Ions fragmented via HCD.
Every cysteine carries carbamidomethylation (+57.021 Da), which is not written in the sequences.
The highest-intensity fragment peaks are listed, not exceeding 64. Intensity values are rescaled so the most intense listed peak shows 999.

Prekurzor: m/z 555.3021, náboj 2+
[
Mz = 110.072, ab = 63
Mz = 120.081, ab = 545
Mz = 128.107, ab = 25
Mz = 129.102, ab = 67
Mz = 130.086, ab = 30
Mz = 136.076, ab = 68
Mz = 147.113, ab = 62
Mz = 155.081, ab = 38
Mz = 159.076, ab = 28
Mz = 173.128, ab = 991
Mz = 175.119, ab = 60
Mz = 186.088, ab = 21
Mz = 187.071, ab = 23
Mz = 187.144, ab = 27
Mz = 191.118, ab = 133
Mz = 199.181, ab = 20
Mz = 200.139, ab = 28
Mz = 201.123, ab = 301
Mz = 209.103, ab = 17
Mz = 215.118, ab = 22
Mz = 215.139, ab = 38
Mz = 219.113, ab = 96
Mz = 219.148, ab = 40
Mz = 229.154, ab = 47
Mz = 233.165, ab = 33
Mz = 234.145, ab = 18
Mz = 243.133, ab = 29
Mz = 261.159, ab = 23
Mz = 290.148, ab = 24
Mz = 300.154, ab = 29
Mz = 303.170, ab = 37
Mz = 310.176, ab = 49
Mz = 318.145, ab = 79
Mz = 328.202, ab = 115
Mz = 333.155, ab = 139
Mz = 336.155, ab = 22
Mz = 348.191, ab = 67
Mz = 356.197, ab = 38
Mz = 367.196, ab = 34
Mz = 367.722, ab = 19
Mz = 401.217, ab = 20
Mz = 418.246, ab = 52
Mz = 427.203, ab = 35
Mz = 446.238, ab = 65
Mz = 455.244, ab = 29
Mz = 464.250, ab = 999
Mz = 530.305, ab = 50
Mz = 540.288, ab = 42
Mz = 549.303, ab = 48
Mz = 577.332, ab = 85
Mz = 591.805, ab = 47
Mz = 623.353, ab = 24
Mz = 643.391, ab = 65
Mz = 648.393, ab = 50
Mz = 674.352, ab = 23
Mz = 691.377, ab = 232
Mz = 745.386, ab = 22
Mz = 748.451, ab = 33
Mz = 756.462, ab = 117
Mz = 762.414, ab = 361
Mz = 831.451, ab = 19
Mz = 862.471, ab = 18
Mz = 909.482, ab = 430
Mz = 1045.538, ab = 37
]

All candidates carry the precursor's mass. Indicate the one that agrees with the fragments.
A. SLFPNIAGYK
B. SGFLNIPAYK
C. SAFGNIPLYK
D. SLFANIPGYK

D
b and y ions matched: 8 for A, 2 for B, 3 for C and 11 for D.

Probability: 0.99
Marked peaks: {"120.08": "F immonium", "129.10": "y1-H2O", "130.09": "y1-NH3", "136.08": "Y immonium", "147.11": "y1", "155.08": "internal PG", "173.13": "a2", "186.09": "internal AN", "191.12": "internal FA-CO", "201.12": "b2", "219.11": "internal FA", "233.17": "internal LF-CO", "261.16": "internal LF", "310.18": "y2", "318.15": "internal PGY", "333.16": "internal FAN", "348.19": "b3", "367.20": "y3", "401.22": "b4-H2O", "446.24": "y4-H2O", "455.24": "y8++", "464.25": "y4", "577.33": "y5", "674.35": "y6-NH3", "691.38": "y6", "745.39": "y7-NH3", "762.41": "y7", "909.48": "y8"}